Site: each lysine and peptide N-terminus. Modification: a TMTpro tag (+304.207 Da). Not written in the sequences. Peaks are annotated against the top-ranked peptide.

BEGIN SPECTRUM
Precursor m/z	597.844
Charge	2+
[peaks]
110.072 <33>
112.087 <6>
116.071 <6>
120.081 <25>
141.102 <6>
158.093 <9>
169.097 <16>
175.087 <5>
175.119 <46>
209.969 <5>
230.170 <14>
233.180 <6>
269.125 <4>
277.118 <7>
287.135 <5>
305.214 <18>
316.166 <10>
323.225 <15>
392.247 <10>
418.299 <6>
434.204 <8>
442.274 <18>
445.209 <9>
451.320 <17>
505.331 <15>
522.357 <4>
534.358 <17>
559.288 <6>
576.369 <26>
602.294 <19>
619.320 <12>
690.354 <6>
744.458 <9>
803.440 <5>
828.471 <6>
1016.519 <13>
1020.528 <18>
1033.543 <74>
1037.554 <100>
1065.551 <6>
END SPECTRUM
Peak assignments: y(1)+ +R = 175.119; y(5)+ = 619.320; y(6)+ +A = 690.354; y(7)+ +L = 803.440; b(1)+ +S = 392.247; b(2)+ +L = 505.331; b(3)+ +A = 576.369; b(5)+ +PA = 744.458; y(1)-NH3+ = 158.093; y(2)-NH3+ = 287.135; y(3)-NH3+ = 434.204; y(5)-NH3+ = 602.294; int PAF = 316.166; int PAFE = 445.209; immonium R-NH3 = 112.087; immonium F = 120.081; whole tag = 305.214
Leading candidate: SLAPAFER
Assignment confidence: firm
Modified residues: only the fixed ones | Chemical formula: C48[13C]7H88N12[15N]2O15 | Bond coverage: 5 of 7 | Protein: D-glutamate cyclase, mitochondrial (DGLUCY, Q7Z3D6) | Location: 47-54 | Species: Homo sapiens | Precursor neutral mass: 1193.673 Da | Order not shown by the fragments: P4-A5, F6-E7

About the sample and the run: Sample source (organism): Homo sapiens. Heart tissue reduced/alkylated (TCEP, chloroacetamide), SP3 Lys-C/trypsin digestion, TiO2 then Fe-NTA phosphopeptide enrichment, TMTpro labelling, high-pH reversed-phase fractionation into 12 fractions, nanoLC C18 on Q Exactive HF-X, DDA top15 HCD. Protease: trypsin. The mass spectrometer used for acquisition was Q Exactive HF-X. The peak lists were processed by MaxQuant, which moves fragments of known charge to their 1+ m/z.